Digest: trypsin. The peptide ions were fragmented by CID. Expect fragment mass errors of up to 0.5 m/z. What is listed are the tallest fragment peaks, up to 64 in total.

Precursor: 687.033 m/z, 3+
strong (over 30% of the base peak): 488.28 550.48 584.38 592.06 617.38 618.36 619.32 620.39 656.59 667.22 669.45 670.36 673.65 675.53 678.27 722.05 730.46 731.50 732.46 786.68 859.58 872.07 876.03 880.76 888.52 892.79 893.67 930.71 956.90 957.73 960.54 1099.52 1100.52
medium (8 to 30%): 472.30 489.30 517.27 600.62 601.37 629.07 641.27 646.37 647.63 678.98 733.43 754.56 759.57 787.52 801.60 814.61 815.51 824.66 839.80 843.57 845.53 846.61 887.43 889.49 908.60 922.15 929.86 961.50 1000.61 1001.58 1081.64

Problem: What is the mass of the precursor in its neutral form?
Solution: First m/z − 1.00728, then × 3: 2058.077 Da.

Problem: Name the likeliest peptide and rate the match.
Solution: VTVLTDEELVTEIENVQK
P(correct): 0.99

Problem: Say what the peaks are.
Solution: 730.46 is y6, 617.38 is y5, 722.05 is b13²⁺, 786.68 is b14²⁺, 488.28 is y4, 880.76 is y15²⁺, 859.58 is y7, 960.54 is y8, 956.90 is b17²⁺, 550.48 is b10²⁺, 731.50 is y6+i, 618.36 is y5+i, 843.57 is b15²⁺, 1000.61 is b9, 961.50 is y8+i, 1081.64 is b10-H2O, 887.43 is b8

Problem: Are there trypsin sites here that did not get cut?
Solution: Missed sites: 0.

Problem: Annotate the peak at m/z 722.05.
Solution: What appears at m/z 722.05 is b13²⁺, namely the first 13 residues (VTVLTDEELVTEI), charge 2+.

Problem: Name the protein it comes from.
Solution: Isopropylmalate/homocitrate/citramalate synthases (SAMN02745229_02339, A0A1M5ZJ70, Butyrivibrio fibrisolvens), residues 446 to 463.

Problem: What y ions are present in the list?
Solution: y4, y5, y6, y7, y8 and y15.